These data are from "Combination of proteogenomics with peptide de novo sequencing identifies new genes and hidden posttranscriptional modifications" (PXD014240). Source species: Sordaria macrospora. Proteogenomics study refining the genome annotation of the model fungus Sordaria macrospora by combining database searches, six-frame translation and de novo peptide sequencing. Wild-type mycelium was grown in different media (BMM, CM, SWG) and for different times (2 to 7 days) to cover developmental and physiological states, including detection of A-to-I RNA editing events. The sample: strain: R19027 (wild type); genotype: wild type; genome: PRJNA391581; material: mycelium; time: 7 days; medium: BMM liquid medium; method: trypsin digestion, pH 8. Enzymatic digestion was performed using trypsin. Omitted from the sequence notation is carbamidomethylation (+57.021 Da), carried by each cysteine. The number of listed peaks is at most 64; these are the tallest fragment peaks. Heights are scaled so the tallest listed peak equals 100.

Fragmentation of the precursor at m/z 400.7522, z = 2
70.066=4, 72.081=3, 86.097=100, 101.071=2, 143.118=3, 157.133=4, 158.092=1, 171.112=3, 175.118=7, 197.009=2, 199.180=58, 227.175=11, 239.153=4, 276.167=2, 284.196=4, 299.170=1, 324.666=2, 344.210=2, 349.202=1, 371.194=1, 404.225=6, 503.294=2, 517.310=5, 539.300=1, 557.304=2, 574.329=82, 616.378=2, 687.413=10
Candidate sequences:
1) LLGLQTR	weak, 50%
2) LLGIGATR	weak, 50%
More than one peptide fits the precursor and some of the fragments.
Fragment assignments (top candidate): 86.097 [imm. L/I], 101.071 [imm. Q], 143.118 [int. LG-CO], 158.092 [y1-NH3], 171.112 [int. LG], 175.118 [y1], 199.180 [a2], 227.175 [b2], 276.167 [y2], 284.196 [b3], 299.170 [int. GLQ], 344.210 [y6++], 404.225 [y3], 517.310 [y4], 557.304 [y5-NH3], 574.329 [y5], 687.413 [y6]